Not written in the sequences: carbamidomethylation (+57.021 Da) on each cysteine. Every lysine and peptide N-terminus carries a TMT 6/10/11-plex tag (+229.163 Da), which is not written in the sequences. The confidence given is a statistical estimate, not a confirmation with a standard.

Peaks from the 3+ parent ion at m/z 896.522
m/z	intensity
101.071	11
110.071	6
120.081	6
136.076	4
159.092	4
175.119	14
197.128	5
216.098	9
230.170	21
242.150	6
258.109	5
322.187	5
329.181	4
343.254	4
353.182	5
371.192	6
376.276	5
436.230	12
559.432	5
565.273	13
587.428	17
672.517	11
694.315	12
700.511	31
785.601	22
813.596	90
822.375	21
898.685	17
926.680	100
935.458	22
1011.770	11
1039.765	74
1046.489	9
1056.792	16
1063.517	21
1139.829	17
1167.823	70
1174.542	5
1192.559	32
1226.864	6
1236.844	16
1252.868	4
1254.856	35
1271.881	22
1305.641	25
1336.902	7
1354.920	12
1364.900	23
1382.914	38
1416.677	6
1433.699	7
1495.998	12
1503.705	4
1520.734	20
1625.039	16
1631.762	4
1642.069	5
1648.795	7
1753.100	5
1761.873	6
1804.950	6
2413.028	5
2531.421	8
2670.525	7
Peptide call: KLLLLQSQLEQLQEENFR, almost certain, 99%
Elemental formula: C115[13C]8H205N29[15N]2O35
Backbone bonds with an ion: 17 of 17
From protein: Protein Hook homolog 2 (HOOK2, Q96ED9)
Position in protein: 237-254
Organism: Homo sapiens
Order not shown by the fragments: none
Explained peaks:
101.071	11	Q immonium
110.071	6	unassigned
120.081	6	F immonium
136.076	4	unassigned
159.092	4	unassigned
175.119	14	y1
197.128	5	unassigned
216.098	9	internal QS
230.170	21	cleaved tag
242.150	6	internal LQ
258.109	5	internal EQ
322.187	5	y2
329.181	4	internal LQS
343.254	4	unassigned
353.182	5	internal QLE-H2O
371.192	6	internal QLE
376.276	5	unassigned
436.230	12	y3
559.432	5	a1
565.273	13	y4
587.428	17	b1
672.517	11	a2
694.315	12	y5
700.511	31	b2
785.601	22	a3
813.596	90	b3
822.375	21	y6
898.685	17	a4
926.680	100	b4
935.458	22	y7
1011.770	11	a5
1039.765	74	b5
1046.489	9	y8-NH3
1056.792	16	unassigned
1063.517	21	y8
1139.829	17	a6
1167.823	70	b6
1174.542	5	y9-H2O
1192.559	32	y9
1226.864	6	a7
1236.844	16	b7-H2O
1252.868	4	unassigned
1254.856	35	b7
1271.881	22	unassigned
1305.641	25	y10
1336.902	7	unassigned
1354.920	12	a8
1364.900	23	b8-H2O
1382.914	38	b8
1416.677	6	y11-NH3
1433.699	7	y11
1495.998	12	b9
1503.705	4	y12-NH3
1520.734	20	y12
1625.039	16	b10
1631.762	4	y13-NH3
1642.069	5	unassigned
1648.795	7	y13
1753.100	5	b11
1761.873	6	y14
1804.950	6	unassigned
2413.028	5	unassigned
2531.421	8	unassigned
2670.525	7	unassigned

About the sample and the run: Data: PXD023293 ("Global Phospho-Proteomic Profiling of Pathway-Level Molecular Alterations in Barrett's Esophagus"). organism=Homo sapiens. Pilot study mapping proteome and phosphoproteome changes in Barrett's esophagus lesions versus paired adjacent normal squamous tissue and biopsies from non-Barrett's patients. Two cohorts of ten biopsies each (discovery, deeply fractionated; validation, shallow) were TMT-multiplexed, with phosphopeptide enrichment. Enzyme: trypsin. The mass spectrometer used for acquisition was Q Exactive HF-X. The peak lists were processed by MaxQuant, which moves fragments of known charge to their 1+ m/z.